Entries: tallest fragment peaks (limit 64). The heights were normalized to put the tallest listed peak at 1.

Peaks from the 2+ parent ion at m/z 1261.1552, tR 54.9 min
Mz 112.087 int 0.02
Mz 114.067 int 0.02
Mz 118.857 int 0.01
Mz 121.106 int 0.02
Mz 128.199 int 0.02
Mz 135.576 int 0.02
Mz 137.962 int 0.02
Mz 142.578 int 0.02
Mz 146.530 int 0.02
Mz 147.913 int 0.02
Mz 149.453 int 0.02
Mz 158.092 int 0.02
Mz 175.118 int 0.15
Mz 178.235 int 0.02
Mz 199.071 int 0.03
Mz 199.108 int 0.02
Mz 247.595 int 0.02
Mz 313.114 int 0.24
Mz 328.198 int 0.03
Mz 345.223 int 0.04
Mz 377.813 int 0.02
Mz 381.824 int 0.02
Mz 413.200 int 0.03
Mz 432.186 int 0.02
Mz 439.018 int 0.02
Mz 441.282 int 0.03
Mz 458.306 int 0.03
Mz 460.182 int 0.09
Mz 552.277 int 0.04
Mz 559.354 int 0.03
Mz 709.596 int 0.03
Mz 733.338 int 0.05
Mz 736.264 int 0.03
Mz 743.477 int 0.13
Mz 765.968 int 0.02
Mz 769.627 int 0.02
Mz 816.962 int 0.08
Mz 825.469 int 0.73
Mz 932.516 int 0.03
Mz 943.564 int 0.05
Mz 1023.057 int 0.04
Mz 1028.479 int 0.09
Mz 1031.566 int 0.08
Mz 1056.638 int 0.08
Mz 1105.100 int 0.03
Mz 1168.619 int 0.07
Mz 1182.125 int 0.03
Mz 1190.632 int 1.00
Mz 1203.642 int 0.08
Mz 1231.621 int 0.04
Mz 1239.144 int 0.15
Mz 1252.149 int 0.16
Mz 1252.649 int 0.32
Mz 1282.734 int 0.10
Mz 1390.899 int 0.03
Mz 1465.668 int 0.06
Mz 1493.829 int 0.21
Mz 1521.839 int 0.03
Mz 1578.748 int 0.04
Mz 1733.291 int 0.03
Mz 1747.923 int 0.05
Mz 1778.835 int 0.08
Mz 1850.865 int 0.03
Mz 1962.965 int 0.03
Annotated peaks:
y1+ +R	175.118
y3+ +GL	345.223
y4+ +L	458.306
y5+ +T	559.354
y7+ +AL	743.477
y9+ +AE	943.564
y10+ +I	1056.638
y12+ +PE	1282.734
y14+ +PN	1493.829
y15++ +R	825.469
y17++ +VD	932.516
y19++ +PT	1031.566
y20++ +F	1105.100
y22++ +GN	1190.632
b2+ +(+26.02)-DG	199.071
b3+ +N	313.114
b4+ +F	460.182
b9+	1028.479
b13+	1465.668
b13++	733.338
b14+ +I	1578.748
b16+ +AE	1778.835
b18+ +AL	1962.965
y1-NH3+	158.092
y3-NH3+	328.198
y4-NH3+	441.282
y15-NH3++	816.962
y16-NH3+	1747.923
y19-NH3++	1023.057
y22-NH3++	1182.125
a4+	432.186
p-H2O++	1252.149
p-NH3++	1252.649
int PT	199.108
int PTVD	413.200
imm R-NH3	112.087
Proposed peptides:
- (+26.02)-DGNFPTVDRPNPEIAEALTLGLR	85%
Modified residues: an acetaldehyde adduct on the N-terminus | Precursor error: -0.6 ppm | Share of listed intensity explained: 83% | Backbone bonds with an ion: 15 of 22 | Neutral mass: 2520.296 Da | Order not shown by the fragments: P5-T6, V7-D8, P10-N11, P12-E13, A15-E16, A17-L18, G21-L22

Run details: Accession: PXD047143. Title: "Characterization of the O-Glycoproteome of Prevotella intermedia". The sample was obtained from Prevotella intermedia ATCC 25611 = DSM 20706. The protease here was trypsin. Instrument | Orbitrap Fusion Lumos.